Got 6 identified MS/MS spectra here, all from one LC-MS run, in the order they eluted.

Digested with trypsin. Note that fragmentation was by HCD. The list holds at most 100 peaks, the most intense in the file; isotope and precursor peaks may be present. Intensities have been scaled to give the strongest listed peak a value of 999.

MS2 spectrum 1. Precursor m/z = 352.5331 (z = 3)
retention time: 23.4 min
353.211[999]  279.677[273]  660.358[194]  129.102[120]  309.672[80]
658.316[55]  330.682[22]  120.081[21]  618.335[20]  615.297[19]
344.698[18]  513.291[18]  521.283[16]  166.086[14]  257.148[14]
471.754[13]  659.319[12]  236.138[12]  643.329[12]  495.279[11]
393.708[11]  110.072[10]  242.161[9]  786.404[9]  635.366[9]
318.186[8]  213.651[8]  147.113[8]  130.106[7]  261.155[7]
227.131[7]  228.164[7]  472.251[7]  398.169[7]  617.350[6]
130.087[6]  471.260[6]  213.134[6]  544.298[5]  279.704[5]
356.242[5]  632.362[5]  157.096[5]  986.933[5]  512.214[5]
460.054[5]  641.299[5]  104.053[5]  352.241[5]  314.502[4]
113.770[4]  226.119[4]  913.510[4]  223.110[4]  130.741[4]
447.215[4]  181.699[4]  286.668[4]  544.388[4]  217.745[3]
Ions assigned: 147.113 y1, 261.155 y2, 447.215 y4, 658.316 y6, 786.404 y7, 393.708 y7++, 471.754 y9++, 129.102 y1-H2O, 130.087 y1-NH3, 130.106 y1-H2O isotope, 472.251 y9++ isotope, 659.319 y6 isotope
Possible identities:
#1 IGVKPNGENK | 0.90
Precursor mass error: +0.3 ppm | Share of listed intensity explained: 12% | Precursor neutral mass: 1054.577 Da

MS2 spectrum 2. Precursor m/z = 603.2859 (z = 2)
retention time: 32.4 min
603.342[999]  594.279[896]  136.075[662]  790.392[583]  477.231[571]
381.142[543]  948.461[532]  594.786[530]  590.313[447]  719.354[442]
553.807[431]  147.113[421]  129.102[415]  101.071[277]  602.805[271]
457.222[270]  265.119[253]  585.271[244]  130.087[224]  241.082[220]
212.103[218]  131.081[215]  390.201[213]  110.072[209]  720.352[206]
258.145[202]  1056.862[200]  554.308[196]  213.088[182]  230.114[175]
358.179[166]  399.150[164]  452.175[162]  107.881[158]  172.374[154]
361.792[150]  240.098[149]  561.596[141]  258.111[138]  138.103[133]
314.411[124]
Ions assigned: 147.113 y1, 390.201 y3, 477.231 y4, 590.313 y5, 719.354 y6, 790.392 y7, 948.461 y9, 258.111 b2, 129.102 y1-H2O, 130.087 y1-NH3, 258.145 y2-H2O, 240.098 b2-H2O, 241.082 b2-NH3, 399.150 b4-NH3, 101.071 a1, 230.114 a2, 594.279 precursor-H2O++, 594.786 precursor-H2O++ isotope, 720.352 y6 isotope
Possible identities:
#1 QEGTAELSNEK | 0.99
Precursor mass error: +0.1 ppm | Share of listed intensity explained: 53% | Precursor neutral mass: 1204.557 Da

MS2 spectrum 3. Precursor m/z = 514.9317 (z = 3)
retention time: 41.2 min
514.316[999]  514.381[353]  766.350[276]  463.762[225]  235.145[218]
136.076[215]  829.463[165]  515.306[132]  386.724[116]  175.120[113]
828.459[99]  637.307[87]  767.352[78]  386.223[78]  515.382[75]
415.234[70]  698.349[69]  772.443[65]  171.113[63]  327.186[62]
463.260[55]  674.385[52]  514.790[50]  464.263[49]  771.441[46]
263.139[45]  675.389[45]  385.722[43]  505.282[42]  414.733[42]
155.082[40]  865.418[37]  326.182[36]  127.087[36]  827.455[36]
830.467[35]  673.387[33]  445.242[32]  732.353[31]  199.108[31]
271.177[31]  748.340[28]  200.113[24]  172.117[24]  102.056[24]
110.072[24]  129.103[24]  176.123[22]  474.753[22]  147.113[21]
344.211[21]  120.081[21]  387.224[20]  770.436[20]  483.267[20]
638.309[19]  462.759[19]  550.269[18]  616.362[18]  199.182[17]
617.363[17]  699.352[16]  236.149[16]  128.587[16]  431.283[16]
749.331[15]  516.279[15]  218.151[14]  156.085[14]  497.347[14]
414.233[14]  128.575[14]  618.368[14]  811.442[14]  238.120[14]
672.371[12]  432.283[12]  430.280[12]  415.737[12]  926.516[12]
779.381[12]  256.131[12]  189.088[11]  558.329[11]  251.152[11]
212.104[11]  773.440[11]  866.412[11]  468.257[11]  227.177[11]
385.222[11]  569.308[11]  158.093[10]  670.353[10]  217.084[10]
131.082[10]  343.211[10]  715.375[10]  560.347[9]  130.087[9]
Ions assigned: 147.113 y1, 131.082 y2++, 445.242 y4, 732.353 y7, 468.257 b4, 569.308 b5, 698.349 b6, 811.442 b7, 129.103 y1-H2O, 130.087 y1-NH3, 670.353 a6, 102.056 imm. E, 699.352 b6 isotope
Possible identities:
#1 RPVDTEISEAPSNK | 0.90
Precursor mass error: +3.1 ppm | Share of listed intensity explained: 5% | Precursor neutral mass: 1541.773 Da

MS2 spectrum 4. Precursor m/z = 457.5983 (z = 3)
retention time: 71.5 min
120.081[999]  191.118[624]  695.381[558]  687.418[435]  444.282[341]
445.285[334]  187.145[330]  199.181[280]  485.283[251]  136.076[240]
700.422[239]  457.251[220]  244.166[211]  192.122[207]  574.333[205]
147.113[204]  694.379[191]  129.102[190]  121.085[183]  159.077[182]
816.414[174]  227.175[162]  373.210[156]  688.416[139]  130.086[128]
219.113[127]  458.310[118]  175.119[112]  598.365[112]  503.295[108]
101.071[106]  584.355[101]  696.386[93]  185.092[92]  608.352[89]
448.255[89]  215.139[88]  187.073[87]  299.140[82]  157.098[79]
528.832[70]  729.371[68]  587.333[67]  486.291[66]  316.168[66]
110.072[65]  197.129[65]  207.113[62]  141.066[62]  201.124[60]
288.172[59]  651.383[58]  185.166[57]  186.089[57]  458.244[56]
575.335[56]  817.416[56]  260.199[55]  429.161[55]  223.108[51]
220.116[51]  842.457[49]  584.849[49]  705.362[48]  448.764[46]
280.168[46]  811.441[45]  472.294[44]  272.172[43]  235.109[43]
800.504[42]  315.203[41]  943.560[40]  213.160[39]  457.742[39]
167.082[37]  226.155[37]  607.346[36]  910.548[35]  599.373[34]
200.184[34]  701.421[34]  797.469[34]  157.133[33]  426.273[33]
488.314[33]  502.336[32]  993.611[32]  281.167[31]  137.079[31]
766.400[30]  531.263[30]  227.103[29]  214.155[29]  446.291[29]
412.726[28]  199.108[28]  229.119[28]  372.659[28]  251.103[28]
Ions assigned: 147.113 y1, 260.199 y2, 943.560 y8, 472.294 y8++, 528.832 y9++, 187.073 b2, 129.102 y1-H2O, 130.086 y1-NH3, 503.295 y4-NH3, 584.355 y10-NH3++, 159.077 a2, 101.071 imm. Q, 136.076 imm. Y, 137.079 imm. Y isotope
Possible identities:
#1 DAQLAVRPYPLK | 0.90
Precursor mass error: +0.9 ppm | Share of listed intensity explained: 14% | Precursor neutral mass: 1369.773 Da

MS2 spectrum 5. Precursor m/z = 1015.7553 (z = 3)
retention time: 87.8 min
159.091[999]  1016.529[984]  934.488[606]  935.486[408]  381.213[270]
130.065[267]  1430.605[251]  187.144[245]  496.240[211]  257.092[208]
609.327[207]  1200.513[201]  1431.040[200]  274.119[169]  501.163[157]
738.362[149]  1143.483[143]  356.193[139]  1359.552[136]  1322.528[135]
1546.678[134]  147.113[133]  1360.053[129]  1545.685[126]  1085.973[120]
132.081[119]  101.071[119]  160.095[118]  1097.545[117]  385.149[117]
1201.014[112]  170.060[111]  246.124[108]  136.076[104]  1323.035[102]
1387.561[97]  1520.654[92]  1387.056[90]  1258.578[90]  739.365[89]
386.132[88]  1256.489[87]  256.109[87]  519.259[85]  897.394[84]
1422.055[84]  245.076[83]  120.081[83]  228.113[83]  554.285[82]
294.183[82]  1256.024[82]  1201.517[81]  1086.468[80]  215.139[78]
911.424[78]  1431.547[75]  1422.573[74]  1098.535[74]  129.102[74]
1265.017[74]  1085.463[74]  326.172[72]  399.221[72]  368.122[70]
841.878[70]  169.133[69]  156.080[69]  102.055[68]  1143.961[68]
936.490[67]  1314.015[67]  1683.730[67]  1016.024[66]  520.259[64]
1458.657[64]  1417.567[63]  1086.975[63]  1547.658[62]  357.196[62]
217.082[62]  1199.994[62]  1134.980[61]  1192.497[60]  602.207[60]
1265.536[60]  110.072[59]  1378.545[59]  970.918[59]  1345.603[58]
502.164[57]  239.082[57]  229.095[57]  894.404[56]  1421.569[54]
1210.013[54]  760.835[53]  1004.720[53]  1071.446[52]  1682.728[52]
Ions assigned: 147.113 y1, 294.183 y2, 381.213 y3, 496.240 y4, 609.327 y5, 738.362 y6, 934.488 y8, 1097.545 y9, 1458.657 y12, 1545.685 y13, 1682.728 y14, 841.878 y14++, 1085.463 y18++, 1199.994 y20++, 274.119 b2, 129.102 y1-H2O, 897.394 y15-NH3++, 1256.024 y21-NH3++, 1421.569 y24-NH3++, 256.109 b2-H2O, 385.149 b3-H2O, 246.124 a2, 217.082 int. SE, 245.076 int. ED, 326.172 int. PVE, 554.285 int. PVEID, 101.071 imm. Q, 102.055 imm. E, 110.072 imm. H, 120.081 imm. F, 136.076 imm. Y, 159.091 imm. W, 160.095 imm. W isotope, 739.365 y6 isotope, 935.486 y8 isotope, 936.490 y8 2nd isotope, 1085.973 y18++ isotope, 1086.468 y18++ 2nd isotope, 1086.975 y18++ 3rd isotope, 1546.678 y13 isotope, 1683.730 y14 isotope
Possible identities:
#1 WSEDENDTEEQHSNSC(+57.02)YPVEIDSFK | 0.99
Precursor mass error: +6.1 ppm | Share of listed intensity explained: 47% | Precursor neutral mass: 3044.244 Da

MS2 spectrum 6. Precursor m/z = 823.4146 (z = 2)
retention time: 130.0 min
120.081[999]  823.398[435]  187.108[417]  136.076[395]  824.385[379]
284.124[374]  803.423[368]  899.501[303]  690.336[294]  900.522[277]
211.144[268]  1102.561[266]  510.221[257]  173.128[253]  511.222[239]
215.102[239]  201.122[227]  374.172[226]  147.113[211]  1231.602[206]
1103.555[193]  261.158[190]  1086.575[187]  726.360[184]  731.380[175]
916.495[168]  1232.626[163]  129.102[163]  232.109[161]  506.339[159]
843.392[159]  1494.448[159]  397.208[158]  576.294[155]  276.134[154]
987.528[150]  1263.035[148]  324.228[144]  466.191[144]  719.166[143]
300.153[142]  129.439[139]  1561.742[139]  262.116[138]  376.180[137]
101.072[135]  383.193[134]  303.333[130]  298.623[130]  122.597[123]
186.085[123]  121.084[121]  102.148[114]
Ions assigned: 147.113 y1, 261.158 y2, 376.180 y3, 576.294 y5, 690.336 y6, 803.423 y7, 916.495 y8, 987.528 y9, 1102.561 y10, 1231.602 y11, 215.102 b2, 843.392 b8, 129.102 y1-H2O, 284.124 b3-H2O, 397.208 b4-H2O, 187.108 a2, 300.153 int. DAI, 1103.555 y10 isotope
Possible identities:
#1 DVSIEDAILNSIDNK | 0.99
Precursor mass error: -3.6 ppm | Share of listed intensity explained: 34% | Precursor neutral mass: 1644.815 Da